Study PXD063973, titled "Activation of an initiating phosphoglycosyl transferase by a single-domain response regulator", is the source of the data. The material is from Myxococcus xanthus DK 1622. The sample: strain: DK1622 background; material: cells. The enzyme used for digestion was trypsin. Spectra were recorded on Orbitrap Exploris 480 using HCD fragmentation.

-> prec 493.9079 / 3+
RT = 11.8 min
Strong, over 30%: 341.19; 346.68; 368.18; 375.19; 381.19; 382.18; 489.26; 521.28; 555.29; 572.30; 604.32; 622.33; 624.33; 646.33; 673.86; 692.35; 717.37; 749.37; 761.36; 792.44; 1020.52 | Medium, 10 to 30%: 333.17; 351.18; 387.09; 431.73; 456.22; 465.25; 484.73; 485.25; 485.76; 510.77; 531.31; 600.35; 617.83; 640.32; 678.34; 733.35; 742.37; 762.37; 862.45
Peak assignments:
mz,ion
531.31,y4
646.33,y5 +D
717.37,y6 +A
640.32,y11(2+)
382.18,b7(2+)
Assignment: AEDRPGHADAVWR
Est. probability: 90%
Other candidates: none found
Modified residues: none
Precursor mass error: +0.3 ppm
Matched intensity: 10%
Backbone bonds with an ion: 4 of 12
Source protein: Chorismate synthase (aroC, Q1D6K7)
Location: 98-110
Residues the ladder does not order: A1-E2, D3-H7, A10-R13